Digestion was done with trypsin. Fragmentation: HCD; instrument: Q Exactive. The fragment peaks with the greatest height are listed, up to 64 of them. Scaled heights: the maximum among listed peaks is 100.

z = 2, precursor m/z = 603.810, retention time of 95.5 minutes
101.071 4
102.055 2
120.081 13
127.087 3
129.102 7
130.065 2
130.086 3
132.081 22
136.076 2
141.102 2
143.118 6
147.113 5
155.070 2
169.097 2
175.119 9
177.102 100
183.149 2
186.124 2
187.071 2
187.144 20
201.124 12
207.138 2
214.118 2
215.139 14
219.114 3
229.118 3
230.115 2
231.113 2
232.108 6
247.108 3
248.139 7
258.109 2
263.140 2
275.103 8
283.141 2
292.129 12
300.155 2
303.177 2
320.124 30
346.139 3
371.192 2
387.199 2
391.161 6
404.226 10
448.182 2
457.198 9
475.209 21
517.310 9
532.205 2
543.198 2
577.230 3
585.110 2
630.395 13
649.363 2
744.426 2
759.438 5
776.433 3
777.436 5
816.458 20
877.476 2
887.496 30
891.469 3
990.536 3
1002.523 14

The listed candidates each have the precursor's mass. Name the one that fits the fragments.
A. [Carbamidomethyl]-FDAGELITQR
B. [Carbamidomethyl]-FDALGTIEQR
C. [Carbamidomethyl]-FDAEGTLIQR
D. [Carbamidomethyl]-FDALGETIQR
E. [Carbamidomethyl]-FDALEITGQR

Answer: A ([Carbamidomethyl]-FDAGELITQR).

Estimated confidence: very likely
Ions assigned: 175.119: y1, 303.177: y2, 404.226: y3, 517.310: y4, 630.395: y5, 759.438: y6, 816.458: y7, 887.496: y8, 1002.523: y9, 320.124: b2, 391.161: b3, 448.182: b4, 577.230: b5, 387.199: y3-NH3, 177.102: a1, 292.129: a2, 187.071: int. DA, 187.144: int. IT-CO, 215.139: int. IT, 230.115: int. TQ, 258.109: int. AGE, 300.155: int. GEL, 371.192: int. AGEL, 101.071: imm(Q), 102.055: imm(E), 120.081: imm(F)